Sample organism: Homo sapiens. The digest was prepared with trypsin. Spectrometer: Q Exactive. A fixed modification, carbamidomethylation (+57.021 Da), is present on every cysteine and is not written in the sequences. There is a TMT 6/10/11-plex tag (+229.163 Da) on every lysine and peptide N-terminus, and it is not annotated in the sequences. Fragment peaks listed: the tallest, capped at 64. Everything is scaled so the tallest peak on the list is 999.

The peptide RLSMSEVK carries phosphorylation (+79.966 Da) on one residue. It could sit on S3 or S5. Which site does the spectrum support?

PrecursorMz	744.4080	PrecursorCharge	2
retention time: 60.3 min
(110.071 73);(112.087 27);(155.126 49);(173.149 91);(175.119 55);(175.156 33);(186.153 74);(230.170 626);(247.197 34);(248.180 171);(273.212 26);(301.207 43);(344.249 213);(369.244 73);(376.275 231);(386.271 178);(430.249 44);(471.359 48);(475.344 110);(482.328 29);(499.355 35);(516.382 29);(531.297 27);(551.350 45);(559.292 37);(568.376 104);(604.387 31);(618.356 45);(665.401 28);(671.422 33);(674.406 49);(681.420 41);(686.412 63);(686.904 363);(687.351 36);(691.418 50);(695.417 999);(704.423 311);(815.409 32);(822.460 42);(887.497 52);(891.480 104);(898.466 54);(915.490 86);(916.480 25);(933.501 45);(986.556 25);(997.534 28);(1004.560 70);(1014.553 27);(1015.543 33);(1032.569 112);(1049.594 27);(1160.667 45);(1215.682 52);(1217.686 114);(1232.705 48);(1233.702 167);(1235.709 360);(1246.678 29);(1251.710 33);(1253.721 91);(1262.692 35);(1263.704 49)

The observation of y(4) at 691.418 and y(5) at 822.460 is consistent with S3 and inconsistent with S5. It sits on S3: RLS[Phospho]MSEVK.

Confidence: very high, 99%
Annotated peaks:
R-NH3 immonium 112.087
intact tag 230.170
y(1) 376.275
b(1) 386.271
a(2) 471.359
y(2) 475.344
b(2)-NH3 482.328
b(2) 499.355
b(3)-H3PO4 568.376
y(3) 604.387
y(4) 691.418
precursor-H3PO4++ 695.417
y(5) 822.460
y(6)-H3PO4 891.480
b(6)-H3PO4 915.490
y(7)-H3PO4 1004.560
b(7)-H3PO4 1014.553